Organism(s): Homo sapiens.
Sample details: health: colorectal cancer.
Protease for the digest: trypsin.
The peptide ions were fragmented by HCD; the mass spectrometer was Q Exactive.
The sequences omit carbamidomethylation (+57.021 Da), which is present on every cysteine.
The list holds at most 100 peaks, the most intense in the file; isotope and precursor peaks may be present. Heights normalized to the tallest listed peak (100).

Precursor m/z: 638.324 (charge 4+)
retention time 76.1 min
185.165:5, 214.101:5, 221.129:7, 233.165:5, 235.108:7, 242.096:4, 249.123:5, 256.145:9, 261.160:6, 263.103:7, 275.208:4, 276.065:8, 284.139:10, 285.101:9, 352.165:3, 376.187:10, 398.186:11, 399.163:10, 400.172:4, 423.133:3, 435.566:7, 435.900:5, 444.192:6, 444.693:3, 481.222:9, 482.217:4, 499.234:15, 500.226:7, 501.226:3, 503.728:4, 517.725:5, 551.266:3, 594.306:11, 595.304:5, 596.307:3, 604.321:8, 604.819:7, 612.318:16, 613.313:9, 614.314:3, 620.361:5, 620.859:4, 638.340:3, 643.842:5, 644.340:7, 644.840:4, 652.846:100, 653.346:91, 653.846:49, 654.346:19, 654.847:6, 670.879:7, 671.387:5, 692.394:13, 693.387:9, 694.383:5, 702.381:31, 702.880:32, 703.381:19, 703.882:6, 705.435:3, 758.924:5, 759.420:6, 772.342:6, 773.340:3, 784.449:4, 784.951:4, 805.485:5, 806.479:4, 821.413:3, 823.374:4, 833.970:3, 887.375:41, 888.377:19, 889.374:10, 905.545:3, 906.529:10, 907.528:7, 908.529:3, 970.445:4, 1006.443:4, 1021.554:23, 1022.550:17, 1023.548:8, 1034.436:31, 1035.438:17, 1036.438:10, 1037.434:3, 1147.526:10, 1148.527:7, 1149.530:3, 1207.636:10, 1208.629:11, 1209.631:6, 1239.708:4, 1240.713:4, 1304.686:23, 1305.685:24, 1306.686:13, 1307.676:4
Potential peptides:
* M[Oxidation]HITLCDFIVPWDTLSTTQKK: secure, 99%
Mods: oxidation on M1
Molecular formula: C114H180N28O34S2
Calculated mass: 2549.2658 Da
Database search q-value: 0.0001
Observed mass: 2549.267 Da
Annotated peaks: 233.165 (internal-FI-CO), 235.108 (internal-DF-CO), 256.145 (internal-PW-CO), 261.160 (internal-FI), 263.103 (internal-DF), 275.208 (y2), 276.065 (internal-CD), 284.139 (internal-PW), 285.101 (b2), 376.187 (internal-DFI), 398.186 (b3), 423.133 (internal-CDF), 435.566 (y11(3+)), 435.900 (y11(3+)+i), 444.192 (b7(2+)), 444.693 (b7(2+)+i), 481.222 (b4-H2O), 499.234 (b4), 517.725 (b8(2+)), 594.306 (b5-H2O), 595.304 (b5-H2O+i), 596.307 (b5-H2O+2i), 604.321 (y10(2+)), 604.819 (y10(2+)+i), 612.318 (b5), 643.842 (y11-H2O(2+)), 644.340 (y11-H2O(2+)+i), 644.840 (y11-H2O(2+)+2i), 652.846 (y11(2+)), 653.346 (y11(2+)+i), 653.846 (y11(2+)+2i), 654.346 (y11(2+)+3i), 692.394 (y6), 702.381 (y12(2+)), 702.880 (y12(2+)+i), 703.381 (y12(2+)+2i), 703.882 (y12(2+)+3i), 758.924 (y13(2+)), 759.420 (y13(2+)+i), 772.342 (b6), 773.340 (b6+i), 805.485 (y7), 823.374 (b7-CH4SO), 887.375 (b7), 888.377 (b7+i), 889.374 (b7+2i), 906.529 (y8), 907.528 (y8+i), 908.529 (y8+2i), 970.445 (b8-CH4SO), 1006.443 (a8), 1021.554 (y9), 1022.550 (y9+i), 1023.548 (y9+2i), 1034.436 (b8), 1035.438 (b8+i), 1036.438 (b8+2i), 1037.434 (b8+3i), 1147.526 (b9), 1148.527 (b9+i), 1149.530 (b9+2i), 1207.636 (y10), 1208.629 (y10+i), 1209.631 (y10+2i), 1304.686 (y11), 1305.685 (y11+i), 1306.686 (y11+2i)